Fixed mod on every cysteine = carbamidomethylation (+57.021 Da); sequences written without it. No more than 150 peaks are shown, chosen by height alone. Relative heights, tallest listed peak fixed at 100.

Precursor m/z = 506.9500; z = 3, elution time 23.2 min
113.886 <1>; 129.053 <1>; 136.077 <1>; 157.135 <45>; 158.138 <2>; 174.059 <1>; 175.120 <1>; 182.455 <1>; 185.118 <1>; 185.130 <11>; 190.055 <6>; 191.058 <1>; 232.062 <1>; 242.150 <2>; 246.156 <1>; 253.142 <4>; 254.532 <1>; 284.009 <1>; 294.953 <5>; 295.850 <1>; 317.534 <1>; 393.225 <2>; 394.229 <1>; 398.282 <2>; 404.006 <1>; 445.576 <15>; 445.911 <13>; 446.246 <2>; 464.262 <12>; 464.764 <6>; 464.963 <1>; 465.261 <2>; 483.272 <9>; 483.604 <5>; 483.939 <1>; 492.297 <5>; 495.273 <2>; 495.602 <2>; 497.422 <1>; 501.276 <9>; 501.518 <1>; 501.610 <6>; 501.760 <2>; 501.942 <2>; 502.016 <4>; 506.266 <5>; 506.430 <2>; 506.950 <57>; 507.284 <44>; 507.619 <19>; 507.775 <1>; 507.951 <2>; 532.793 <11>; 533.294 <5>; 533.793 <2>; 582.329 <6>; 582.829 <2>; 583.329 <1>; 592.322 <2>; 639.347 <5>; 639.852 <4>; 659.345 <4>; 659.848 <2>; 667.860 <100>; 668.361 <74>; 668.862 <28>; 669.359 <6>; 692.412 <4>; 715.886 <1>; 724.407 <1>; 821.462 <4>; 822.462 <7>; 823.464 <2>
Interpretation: AIGNVHPRGVQSQR
Est. probability: 99%
Runners-up: none
PTMs: none
Precursor mass error: +7.0 ppm
Matched intensity: 87%
Backbone bonds with an ion: 7 of 13
From protein: SHC-transforming protein 4 (SHC4, Q6S5L8)
Protein's organism: Homo sapiens
Marked peaks: y1 +R = 175.120, y8^2 = 464.262, y9^2 +H = 532.793, y10^2 +V = 582.329, y11^2 +N = 639.347, y12^2 +G = 667.860, y12^3 = 445.576, y13^2 +I = 724.407, y13^3 = 483.272, b2 +AI = 185.130, b3 +G = 242.150, b6 +NVH = 592.322, y12-NH3^2 = 659.345, y13-NH3^2 = 715.886, a2 = 157.135, precursor-NH3^3 = 501.276, precursor^3 = 506.950, a2 iso1 = 158.138, y12^3 iso1 = 445.911, y12^3 iso2 = 446.246, y8^2 iso1 = 464.764, y13^3 iso1 = 483.604, y13^3 iso2 = 483.939, precursor-NH3^3 iso1 = 501.610, precursor-NH3^3 iso2 = 501.942, precursor^3 iso1 = 507.284, precursor^3 iso2 = 507.619, precursor^3 iso3 = 507.951, y9^2 iso1 = 533.294, y9^2 iso2 = 533.793, y10^2 iso1 = 582.829, y10^2 iso2 = 583.329, y11^2 iso1 = 639.852, y12-NH3^2 iso1 = 659.848, y12^2 iso1 = 668.361, y12^2 iso2 = 668.862, y12^2 iso3 = 669.359

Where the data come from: The sample was taken from Homo sapiens. The digest was prepared with trypsin. The spectra were recorded with HCD fragmentation.